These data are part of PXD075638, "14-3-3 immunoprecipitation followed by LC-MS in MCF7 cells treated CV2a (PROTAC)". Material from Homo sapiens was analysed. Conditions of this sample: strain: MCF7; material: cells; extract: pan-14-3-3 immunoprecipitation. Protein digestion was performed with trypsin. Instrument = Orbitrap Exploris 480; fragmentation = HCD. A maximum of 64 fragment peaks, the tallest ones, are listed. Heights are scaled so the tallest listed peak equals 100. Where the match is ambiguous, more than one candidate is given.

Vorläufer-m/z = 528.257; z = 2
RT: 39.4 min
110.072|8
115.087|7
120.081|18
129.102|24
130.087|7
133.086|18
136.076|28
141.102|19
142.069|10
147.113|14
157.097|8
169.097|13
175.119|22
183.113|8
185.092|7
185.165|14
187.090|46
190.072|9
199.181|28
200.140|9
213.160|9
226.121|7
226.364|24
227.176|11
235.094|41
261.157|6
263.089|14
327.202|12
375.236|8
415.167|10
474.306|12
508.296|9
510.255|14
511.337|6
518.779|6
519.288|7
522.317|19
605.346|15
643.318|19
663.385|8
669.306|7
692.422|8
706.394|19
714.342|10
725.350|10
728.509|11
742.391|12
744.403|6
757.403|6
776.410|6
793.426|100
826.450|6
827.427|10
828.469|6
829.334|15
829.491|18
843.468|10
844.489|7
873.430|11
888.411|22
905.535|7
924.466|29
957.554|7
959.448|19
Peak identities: 175.119 y1+ +R | 375.236 y3+ +LS | 474.306 y4+ +V | 605.346 y5+ +M | 706.394 y6+ +T | 793.426 y7+ +S | 924.466 y8+ +M | 263.089 b2+ +MM | 235.094 a2+
Candidate sequences:
- MMSTMVLSR (0.99)
Elemental formula: C42H78N12O13S3
Theoretical neutral mass: 1054.4973 Da
Cleavages seen: 7 of 8
From protein: Inositol 1,4,5-trisphosphate-gated calcium channel ITPR3 (ITPR3, Q14573)
Protein's organism: Homo sapiens
Precursor neutral mass: 1054.499 Da
Cleavage: one end was not made by the enzyme
Order not fixed by the main ion series: L7-S8